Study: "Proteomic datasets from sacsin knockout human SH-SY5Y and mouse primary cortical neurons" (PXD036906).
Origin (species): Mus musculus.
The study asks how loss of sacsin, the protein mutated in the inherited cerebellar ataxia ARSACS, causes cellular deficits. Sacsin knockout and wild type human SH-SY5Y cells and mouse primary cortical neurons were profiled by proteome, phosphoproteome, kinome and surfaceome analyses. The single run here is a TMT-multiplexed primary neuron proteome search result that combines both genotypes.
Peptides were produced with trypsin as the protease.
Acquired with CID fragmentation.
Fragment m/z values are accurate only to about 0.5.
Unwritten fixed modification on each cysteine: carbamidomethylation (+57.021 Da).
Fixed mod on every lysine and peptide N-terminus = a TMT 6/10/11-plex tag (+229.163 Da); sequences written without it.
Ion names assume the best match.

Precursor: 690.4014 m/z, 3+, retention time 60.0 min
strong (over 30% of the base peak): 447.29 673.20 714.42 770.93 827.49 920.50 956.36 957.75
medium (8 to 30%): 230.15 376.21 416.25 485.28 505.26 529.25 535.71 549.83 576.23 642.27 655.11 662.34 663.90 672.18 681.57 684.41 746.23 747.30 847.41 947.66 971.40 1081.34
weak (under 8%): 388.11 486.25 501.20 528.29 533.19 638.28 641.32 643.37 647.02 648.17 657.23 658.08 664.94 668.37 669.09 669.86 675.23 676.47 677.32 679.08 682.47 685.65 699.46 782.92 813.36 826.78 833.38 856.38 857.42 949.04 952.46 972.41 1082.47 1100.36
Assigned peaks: 376.21 (y1) | 388.11 (a1) | 416.25 (b1) | 485.28 (b7 2+) | 501.20 (a2) | 505.26 (y2) | 529.25 (b2) | 549.83 (b8 2+) | 576.23 (y3) | 642.27 (b3) | 643.37 (b3 M+1) | 657.23 (y10 2+) | 662.34 (b10 2+) | 684.41 (p-H2O 3+) | 699.46 (b4) | 714.42 (y12 2+) | 746.23 (y5) | 747.30 (b12 2+) | 770.93 (y13 2+) | 782.92 (b13 2+) | 813.36 (b6) | 827.49 (y14 2+) | 847.41 (b14 2+) | 856.38 (y6-H2O) | 952.46 (b7-NH3) | 971.40 (y7) | 972.41 (y7 M+1)
Assignment: WLIGGGREPQGLAEK
Chance of being right: 0.99
Modified residues: only the fixed ones
Chemical formula: C88[13C]8H155N23[15N]2O25
Precursor mass error: -0.5 ppm
Bonds covered: 12 of 14
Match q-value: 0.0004
Protein match: WD repeat-containing protein 41 (Wdr41, Q3UDP0)
Residues: 4-18
Protein's organism: Mus musculus
Observed mass: 2068.182 Da
Order not shown by the fragments: P9-Q10, G11-L12